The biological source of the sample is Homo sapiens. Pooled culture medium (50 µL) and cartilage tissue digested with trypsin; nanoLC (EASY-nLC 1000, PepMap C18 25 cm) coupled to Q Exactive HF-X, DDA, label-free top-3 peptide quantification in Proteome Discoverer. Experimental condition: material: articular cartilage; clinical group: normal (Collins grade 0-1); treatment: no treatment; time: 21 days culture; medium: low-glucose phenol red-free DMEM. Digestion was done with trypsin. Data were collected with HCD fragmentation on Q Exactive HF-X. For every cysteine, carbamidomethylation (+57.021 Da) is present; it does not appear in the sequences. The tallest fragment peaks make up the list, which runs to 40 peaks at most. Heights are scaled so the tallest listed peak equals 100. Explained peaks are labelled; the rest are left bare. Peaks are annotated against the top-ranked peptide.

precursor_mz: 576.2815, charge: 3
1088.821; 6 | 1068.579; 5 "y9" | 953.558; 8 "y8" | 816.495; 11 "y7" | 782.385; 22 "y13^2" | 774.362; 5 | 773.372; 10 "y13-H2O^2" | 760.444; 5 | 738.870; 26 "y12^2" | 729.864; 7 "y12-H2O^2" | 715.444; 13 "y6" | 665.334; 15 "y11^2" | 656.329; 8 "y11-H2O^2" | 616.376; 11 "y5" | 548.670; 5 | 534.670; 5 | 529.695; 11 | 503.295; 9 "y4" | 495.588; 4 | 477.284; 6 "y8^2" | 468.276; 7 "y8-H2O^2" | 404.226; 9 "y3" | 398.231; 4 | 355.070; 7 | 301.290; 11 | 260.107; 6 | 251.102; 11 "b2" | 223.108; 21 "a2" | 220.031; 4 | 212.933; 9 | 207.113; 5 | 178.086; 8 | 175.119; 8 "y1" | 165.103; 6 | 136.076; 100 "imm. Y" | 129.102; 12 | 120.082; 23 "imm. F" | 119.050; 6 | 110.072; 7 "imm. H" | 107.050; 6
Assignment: YSFCTDHTVLVQTR
How sure: 0.99
PTMs: only the fixed ones | Formula: C75H115N21O24S | Precursor mass error: +4.8 ppm | Protein's organism: Homo sapiens